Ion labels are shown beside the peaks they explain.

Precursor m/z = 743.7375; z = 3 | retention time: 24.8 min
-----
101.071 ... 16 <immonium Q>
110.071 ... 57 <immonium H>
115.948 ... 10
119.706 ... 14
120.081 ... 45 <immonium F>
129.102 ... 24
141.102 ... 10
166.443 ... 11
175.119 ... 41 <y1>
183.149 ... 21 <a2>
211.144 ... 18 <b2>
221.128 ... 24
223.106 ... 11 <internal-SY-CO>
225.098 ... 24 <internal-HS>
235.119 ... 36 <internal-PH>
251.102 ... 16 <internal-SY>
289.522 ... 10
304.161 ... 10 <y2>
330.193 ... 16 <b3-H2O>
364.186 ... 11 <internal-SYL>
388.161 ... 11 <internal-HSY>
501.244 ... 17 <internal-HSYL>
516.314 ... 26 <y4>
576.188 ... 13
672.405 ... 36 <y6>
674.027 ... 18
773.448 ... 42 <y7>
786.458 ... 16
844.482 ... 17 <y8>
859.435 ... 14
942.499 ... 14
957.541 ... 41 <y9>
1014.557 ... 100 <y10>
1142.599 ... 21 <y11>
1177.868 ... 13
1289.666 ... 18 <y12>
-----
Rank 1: IPHSYLKTFQGP[+15.9949]ATGVIVER
Match probability: 0.90
Intensity explained: 77%; Cleavages seen: 11 of 19; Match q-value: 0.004; Protein: Ribulose bisphosphate carboxylase large chain (rbcL, Q9TK52); Position in protein: 144-163; Observed mass: 2228.191 Da

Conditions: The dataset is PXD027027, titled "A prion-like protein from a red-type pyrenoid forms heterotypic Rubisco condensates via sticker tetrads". The sample originates from Phaeodactylum tricornutum CCAP 1055/1. Recorded for this sample: strain: CCAP 1055/1; material: cells, soluble lysate fraction; extract: anti-Rubisco co-immunoprecipitation. The proteins were cleaved with trypsin. Note that the data were acquired on Q Exactive with HCD fragmentation.